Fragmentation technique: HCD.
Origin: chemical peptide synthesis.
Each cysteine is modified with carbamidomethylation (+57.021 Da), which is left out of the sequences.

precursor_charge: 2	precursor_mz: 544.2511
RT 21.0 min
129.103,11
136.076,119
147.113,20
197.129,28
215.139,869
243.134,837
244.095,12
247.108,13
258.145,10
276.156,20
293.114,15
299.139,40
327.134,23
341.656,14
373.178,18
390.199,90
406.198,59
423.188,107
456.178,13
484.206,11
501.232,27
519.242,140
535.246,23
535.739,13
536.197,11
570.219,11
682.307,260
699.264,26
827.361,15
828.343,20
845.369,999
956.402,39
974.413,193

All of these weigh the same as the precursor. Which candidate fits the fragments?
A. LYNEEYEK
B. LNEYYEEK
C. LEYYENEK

The answer is LEYYENEK, option C.

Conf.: near certain
Fragment annotation: y1 = 147.113, y2 = 276.156, y3 = 390.199, y4 = 519.242, y5 = 682.307, y5 2+ = 341.656, y6 = 845.369, y6 2+ = 423.188, y7 = 974.413, b2 = 243.134, b3 = 406.198, y1-H2O = 129.103, y2-H2O = 258.145, y4-H2O = 501.232, y6-H2O = 827.361, y6-NH3 = 828.343, y7-H2O = 956.402, a2 = 215.139, parent-H2O 2+ = 535.246, parent-NH3 2+ = 535.739, EN internal = 244.095, EY internal = 293.114, YY-CO internal = 299.139, YY internal = 327.134, EYY internal = 456.178, YENE internal = 536.197, YYEN internal = 570.219, immonium Y = 136.076